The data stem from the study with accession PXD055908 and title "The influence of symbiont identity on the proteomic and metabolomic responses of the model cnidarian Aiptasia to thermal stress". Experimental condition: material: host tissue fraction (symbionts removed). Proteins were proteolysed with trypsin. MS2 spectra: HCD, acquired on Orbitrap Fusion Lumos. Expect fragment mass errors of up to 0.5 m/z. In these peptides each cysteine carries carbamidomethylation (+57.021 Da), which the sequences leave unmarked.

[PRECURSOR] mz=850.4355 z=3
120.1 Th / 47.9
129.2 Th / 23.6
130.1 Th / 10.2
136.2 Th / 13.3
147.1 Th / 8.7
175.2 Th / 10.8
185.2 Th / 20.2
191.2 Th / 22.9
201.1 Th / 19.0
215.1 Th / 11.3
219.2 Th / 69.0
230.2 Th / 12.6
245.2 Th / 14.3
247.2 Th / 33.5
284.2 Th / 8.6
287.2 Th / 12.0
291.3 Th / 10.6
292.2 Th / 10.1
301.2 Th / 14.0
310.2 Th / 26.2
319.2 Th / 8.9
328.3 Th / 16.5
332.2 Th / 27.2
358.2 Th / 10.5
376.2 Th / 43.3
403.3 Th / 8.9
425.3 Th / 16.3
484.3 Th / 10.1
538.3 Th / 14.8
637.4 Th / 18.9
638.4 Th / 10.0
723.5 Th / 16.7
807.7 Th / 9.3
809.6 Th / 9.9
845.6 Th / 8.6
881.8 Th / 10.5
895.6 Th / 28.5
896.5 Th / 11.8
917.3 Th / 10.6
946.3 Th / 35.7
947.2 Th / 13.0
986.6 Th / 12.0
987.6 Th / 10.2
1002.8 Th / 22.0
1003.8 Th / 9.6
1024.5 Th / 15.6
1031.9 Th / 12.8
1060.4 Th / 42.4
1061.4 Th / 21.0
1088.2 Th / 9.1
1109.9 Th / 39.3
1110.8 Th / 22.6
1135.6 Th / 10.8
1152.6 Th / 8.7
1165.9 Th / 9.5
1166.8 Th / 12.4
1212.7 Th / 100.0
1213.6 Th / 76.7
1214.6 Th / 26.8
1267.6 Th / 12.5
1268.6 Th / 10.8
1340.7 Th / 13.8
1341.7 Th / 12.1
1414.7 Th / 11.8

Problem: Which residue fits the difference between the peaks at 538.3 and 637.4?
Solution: The observed gap, 99.1, agrees with the residue mass of valine (V), 99.1.

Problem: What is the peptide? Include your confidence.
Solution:
* FAIVDITTANYKPESFDVIYSR | 99%

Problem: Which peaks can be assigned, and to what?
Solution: y1 175.2; y3 425.3; y4 538.3; y5 637.4; y8 986.6; y10 1212.7; y11 1340.7; y13^2 809.6; y15^2 895.6; y16^2 946.3; y17^2 1002.8; y18^2 1060.4; y19^2 1109.9; b2 219.2; b3 332.2; y2-NH3 245.2; b2-H2O 201.1; a2 191.2; a4 403.3; immonium F 120.1; immonium Y 136.2; y5+i 638.4; y10+i 1213.6; y11+i 1341.7